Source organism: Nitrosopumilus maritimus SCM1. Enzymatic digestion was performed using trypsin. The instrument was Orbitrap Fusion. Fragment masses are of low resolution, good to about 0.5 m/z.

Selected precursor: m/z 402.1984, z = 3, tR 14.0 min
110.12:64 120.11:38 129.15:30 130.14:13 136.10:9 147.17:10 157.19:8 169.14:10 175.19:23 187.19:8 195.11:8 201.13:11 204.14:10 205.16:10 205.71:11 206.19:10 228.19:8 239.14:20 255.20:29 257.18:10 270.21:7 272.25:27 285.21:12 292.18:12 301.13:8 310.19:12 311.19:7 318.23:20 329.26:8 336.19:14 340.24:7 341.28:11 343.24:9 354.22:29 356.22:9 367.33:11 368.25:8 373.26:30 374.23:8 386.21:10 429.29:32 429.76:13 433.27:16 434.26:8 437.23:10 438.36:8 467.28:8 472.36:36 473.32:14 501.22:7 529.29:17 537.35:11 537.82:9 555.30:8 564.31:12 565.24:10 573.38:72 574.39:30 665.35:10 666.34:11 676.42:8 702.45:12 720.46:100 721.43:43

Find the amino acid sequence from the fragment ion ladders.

The precursor is at m/z 402.1984, its charge is 3+, and its neutral mass is 1203.573 Da.

y series, read from the C-terminus, starting from water plus a proton (19.018):
y1 175.19: +156.17 = R
y2 272.25: +97.06 = P
y3 373.26: +101.01 = T
y4 472.36: +99.10 = V
y5 573.38: +101.02 = T
y6 720.46: +147.08 = F
Remaining mass between the last y ion and MH+: 484.12 = a gap (residues unknown)

That gives {484.12}FTVTPR; these steps do not settle the rest.

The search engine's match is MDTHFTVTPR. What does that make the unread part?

Gap 484.12 -> MDTH (484.174)
Total: 1203.571 Da calculated, 1203.573 Da from the precursor.

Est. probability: 0.99
Peak assignments: 720.46 (y6), 573.38 (y5), 110.12 (imm(H)), 721.43 (y6 M+1), 120.11 (imm(F)), 472.36 (y4), 429.29 (y7^2), 373.26 (y3), 574.39 (y5 M+1), 255.20 (y2-17), 272.25 (y2), 175.19 (y1), 473.32 (y4 M+1), 367.33 (b6^2), 537.35 (y9^2), 356.22 (y3-17), 157.19 (y1-18), 374.23 (y3 M+1), 187.19 (y3^2)